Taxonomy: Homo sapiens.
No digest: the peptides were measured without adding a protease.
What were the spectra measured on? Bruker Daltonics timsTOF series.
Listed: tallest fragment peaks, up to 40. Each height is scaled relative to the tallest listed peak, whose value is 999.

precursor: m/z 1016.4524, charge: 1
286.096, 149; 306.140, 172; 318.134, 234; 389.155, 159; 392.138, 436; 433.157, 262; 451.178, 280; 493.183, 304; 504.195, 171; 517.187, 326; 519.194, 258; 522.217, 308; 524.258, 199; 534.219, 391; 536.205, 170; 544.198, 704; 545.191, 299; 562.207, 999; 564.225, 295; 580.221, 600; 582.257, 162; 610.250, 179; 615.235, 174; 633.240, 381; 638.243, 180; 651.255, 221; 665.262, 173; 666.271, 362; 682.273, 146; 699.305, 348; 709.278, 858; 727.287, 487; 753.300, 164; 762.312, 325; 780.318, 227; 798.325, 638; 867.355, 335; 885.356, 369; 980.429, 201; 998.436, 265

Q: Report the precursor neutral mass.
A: First m/z − 1.00728, then × 1: 1015.445 Da.

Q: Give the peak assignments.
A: b3 = 392.138 | b4 = 493.183 | b5 = 580.221 | b6 = 727.287 | b7 = 798.325 | b8 = 885.356 | b5-H2O = 562.207 | b6-H2O = 709.278 | b7-H2O = 780.318 | b8-H2O = 867.355 | parent-H2O = 998.436 | internal SFA = 306.140 | internal EDTS = 433.157 | internal DTSF = 451.178

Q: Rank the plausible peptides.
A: {"FEDTSFASL": 0.99}

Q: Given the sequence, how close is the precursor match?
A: theoretical_mz=1016.4571; error=-4.6 ppm.